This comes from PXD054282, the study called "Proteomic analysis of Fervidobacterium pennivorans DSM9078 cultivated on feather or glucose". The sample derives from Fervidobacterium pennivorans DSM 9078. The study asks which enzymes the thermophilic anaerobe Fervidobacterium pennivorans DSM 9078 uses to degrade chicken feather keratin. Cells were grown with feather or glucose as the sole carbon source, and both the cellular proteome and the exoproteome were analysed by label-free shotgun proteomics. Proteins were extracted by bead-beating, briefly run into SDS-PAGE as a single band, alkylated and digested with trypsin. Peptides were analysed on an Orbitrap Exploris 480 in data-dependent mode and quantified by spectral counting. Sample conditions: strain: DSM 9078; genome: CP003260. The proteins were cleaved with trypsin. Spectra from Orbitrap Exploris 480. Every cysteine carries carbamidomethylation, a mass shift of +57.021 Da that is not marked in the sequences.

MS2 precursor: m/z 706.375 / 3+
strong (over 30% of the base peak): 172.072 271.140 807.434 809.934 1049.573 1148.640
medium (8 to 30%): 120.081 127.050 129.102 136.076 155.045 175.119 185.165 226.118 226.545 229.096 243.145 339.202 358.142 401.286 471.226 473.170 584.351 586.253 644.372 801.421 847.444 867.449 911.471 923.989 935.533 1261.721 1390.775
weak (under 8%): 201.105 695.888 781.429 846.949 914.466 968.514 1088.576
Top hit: GNVIDPMEIVNKYGADILR 99%
Modifications: none
Elemental formula: C93H153N25O29S
Share of listed intensity explained: 72%
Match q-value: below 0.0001
From protein: Isoleucine--tRNA ligase (ileS, Q9XDB4)
Species: Fervidobacterium pennivorans
Precursor neutral mass: 2116.103 Da
Cleavage: one end was not made by the enzyme
Residues the ladder does not order: G1-N2, P6-M7, G14-D16
Peak annotations: 136.076 (Y immonium), 155.045 (b2-NH3), 172.072 (b2), 175.119 (y1), 243.145 (a3), 271.140 (b3), 358.142 (int(PME)), 401.286 (y3), 471.226 (int(PMEI)), 473.170 (int(DPME)), 644.372 (y6), 695.888 (y12^2), 801.421 (y14-NH3^2), 807.434 (y7), 809.934 (y14^2), 867.449 (y15^2), 923.989 (y16^2), 935.533 (y8), 1049.573 (y9), 1148.640 (y10), 1261.721 (y11), 1390.775 (y12)